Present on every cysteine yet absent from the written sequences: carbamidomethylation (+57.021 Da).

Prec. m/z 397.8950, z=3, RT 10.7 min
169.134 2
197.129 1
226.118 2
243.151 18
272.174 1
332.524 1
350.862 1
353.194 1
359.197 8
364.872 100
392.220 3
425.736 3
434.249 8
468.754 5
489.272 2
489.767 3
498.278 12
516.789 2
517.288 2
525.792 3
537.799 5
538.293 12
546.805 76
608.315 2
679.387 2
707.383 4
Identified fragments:
y2 +PR: 272.17
y4^2 +GR: 243.15
y7^2 +PRE: 434.25
y8^2 +Q: 498.28
y8^3: 332.52
y9^2 +P: 546.81
y9^3: 364.87
b2 +VP: 197.13
b6: 707.38
y7-17^2: 425.74
y8-18^2: 489.27
y8-17^2: 489.77
y9-18^2: 537.80
y9-17^2: 538.29
a2: 169.13
a6: 679.39
precursor-17^3: 392.22
int PQ: 226.12
int PQPRE: 608.32
Assignment: VPQPREGRPR
ID confidence: 99%
Mods: none
Formula: C50H86N20O14
Precursor error: -0.1 ppm
Bond coverage: 5 of 9
Precursor neutral mass: 1190.663 Da
Order not shown by the fragments: P4-E6, G7-R8, P9-R10

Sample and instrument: Sample details: run type: standard. Fragmentation type: HCD. Source: synthetic peptides.